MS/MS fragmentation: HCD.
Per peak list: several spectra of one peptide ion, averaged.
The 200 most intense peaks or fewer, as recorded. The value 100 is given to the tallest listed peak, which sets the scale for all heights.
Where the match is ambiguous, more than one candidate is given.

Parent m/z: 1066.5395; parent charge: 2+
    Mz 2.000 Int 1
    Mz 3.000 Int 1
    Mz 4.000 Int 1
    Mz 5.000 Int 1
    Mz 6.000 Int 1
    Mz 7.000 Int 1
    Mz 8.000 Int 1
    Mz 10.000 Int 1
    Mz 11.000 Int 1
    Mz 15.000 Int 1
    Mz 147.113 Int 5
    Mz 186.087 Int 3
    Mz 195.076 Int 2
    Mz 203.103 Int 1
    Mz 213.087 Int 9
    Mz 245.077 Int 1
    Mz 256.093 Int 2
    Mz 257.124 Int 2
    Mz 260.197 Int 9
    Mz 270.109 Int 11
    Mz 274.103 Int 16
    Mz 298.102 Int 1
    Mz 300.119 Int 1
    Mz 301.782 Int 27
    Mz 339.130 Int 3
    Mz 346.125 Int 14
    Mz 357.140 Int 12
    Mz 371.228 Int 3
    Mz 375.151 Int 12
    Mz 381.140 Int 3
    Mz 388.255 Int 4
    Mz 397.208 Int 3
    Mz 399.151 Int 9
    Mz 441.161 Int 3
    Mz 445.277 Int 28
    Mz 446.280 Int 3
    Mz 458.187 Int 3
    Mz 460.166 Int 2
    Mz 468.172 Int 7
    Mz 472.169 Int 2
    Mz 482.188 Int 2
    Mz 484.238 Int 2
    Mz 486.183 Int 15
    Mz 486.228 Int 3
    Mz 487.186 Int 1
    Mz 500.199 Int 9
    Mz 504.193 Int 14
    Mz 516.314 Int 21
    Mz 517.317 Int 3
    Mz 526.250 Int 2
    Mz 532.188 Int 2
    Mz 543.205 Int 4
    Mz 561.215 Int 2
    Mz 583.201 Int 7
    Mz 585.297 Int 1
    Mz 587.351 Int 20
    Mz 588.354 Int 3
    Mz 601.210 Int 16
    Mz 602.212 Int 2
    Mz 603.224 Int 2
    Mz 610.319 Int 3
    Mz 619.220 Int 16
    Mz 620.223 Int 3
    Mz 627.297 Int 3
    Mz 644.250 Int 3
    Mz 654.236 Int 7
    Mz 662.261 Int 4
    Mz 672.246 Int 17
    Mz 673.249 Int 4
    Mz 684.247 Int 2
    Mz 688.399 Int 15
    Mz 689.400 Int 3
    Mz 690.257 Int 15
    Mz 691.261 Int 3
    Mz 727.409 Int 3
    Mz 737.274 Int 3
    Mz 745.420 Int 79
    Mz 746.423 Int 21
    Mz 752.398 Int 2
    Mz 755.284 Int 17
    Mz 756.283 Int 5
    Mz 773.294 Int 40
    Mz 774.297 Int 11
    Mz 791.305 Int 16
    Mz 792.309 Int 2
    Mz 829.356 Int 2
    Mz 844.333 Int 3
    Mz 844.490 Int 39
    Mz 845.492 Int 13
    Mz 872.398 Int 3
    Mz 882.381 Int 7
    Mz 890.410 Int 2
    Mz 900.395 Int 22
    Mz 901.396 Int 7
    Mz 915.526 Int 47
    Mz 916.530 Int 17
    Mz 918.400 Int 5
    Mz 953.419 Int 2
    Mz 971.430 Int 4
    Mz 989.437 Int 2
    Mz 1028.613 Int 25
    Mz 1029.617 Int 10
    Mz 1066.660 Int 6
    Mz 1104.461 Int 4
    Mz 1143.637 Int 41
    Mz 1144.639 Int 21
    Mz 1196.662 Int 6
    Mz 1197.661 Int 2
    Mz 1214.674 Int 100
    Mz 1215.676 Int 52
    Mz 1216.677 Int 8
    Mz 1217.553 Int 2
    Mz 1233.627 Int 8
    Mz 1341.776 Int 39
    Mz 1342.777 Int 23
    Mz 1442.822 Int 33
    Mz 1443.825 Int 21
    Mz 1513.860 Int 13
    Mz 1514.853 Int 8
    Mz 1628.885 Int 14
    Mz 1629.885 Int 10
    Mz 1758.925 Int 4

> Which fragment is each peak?
y1 +K (147.113), y2 +I (260.197), y3 +Q (388.255), y4 +G (445.277), y5 +A (516.314), y6 +A (587.351), y7 +T (688.399), y8 +G (745.420), y9 +V (844.490), y10 +A (915.526), y11 +L (1028.613), y12 +D (1143.637), y13 +A (1214.674), y14 +I[+14.0157] (1341.776), y15 +T (1442.822), y16 +A (1513.860), y17 +D (1628.885), b3 +SGE (274.103), b4 +T (375.151), b5 +E (504.193), b6 +D (619.220), b7 +A (690.257), b8 +T (791.305), b9 +I[+14.0157] (918.400), b10 +A (989.437), b11 +D (1104.461), b12 +L (1217.553), y3-NH3 (371.228), y8-H2O (727.409), y13-H2O (1196.662), b3-H2O (256.093), b4-H2O (357.140), b5-H2O (486.183), b6-H2O (601.210), b7-H2O (672.246), b8-H2O (773.294), b9-H2O (900.395), b10-H2O (971.430), a7 (662.261), a9 (890.410), int GQ (186.087), int ED (245.077), int AGQ (257.124), int TED (346.125), y4 13C (446.280), b5-H2O 13C (487.186), y5 13C (517.317), y6 13C (588.354), b6-H2O 13C (602.212), b6-H2O 13C2 (603.224), b6 13C (620.223), b7-H2O 13C (673.249), y7 13C (689.400), b7 13C (691.261), y8 13C (746.423), b8-H2O 13C (774.297), b8 13C (792.309), y9 13C (845.492), b9-H2O 13C (901.396), y10 13C (916.530), y11 13C (1029.617), y12 13C (1144.639), y13-H2O 13C (1197.661), y13 13C (1215.676), y13 13C2 (1216.677), y14 13C (1342.777), y15 13C (1443.825), y16 13C (1514.853), y17 13C (1629.885)

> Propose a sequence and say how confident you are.
SGETEDATI[+14.0157]ADLAVGTAAGQIK
Certainty: 99%
Not ruled out: none close